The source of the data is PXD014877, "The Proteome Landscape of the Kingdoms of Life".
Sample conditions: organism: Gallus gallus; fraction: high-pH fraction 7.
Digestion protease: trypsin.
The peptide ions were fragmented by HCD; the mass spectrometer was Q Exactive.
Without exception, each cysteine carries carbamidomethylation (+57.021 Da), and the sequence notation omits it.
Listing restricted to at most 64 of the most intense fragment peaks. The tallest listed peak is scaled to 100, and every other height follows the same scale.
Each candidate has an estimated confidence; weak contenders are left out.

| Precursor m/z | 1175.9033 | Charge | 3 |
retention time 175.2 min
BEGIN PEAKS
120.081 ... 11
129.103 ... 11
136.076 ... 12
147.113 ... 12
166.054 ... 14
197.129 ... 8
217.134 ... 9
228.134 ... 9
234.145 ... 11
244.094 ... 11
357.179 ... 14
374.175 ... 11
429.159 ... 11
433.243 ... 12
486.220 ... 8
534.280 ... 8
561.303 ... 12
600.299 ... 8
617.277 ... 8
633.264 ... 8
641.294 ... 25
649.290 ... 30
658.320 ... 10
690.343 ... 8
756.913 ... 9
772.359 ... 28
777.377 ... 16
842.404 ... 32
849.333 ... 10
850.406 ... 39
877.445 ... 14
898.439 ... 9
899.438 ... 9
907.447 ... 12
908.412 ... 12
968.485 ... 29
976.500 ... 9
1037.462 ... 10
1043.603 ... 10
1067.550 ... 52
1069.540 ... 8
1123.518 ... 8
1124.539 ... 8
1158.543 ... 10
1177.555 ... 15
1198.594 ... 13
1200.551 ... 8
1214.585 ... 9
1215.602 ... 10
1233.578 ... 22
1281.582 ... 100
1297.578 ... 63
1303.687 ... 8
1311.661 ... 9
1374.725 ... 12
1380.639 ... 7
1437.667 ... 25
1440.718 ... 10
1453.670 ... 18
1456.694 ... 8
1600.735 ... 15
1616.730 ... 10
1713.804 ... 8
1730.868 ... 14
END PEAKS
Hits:
  ASIRDDNPVVM[Oxidation]LENELLYGVPFEMSEQAQSK (0.95)
Chemical formula: C152H241N39O53S2 | Calculated monoisotopic mass: 3524.6803 Da | Bonds covered: 20 of 30 | From protein: Pyruvate dehydrogenase E1 component subunit beta (PDHB, A0A1D5P1U2) | Organism: Gallus gallus | Neutral mass: 3524.688 Da | Stretches of unproven order: A1-D6, P8-V9, L12-E13, N14-E15, P21-F22, A28-Q29
Fragment matches: immonium F at 120.081, y(1)-H2O at 129.103, immonium Y at 136.076, y(1) at 147.113, internal PV at 197.129, y(2) at 234.145, internal EN at 244.094, internal LEN at 357.179, internal PFE at 374.175, y(4) at 433.243, internal LENE at 486.220, b(10)^2+ at 534.280, y(5) at 561.303, y(11)^2+ at 641.294, b(6) at 658.320, y(6) at 690.343, b(7) at 772.359, y(7) at 777.377, b(15)^2+ at 850.406, b(16)-NH3^2+ at 898.439, y(8) at 908.412, b(9) at 968.485, y(9) at 1037.462, b(10) at 1067.550, b(11) at 1214.585, y(11) at 1281.582, y(12) at 1380.639, y(13) at 1437.667, b(13) at 1456.694, y(14) at 1600.735, y(15) at 1713.804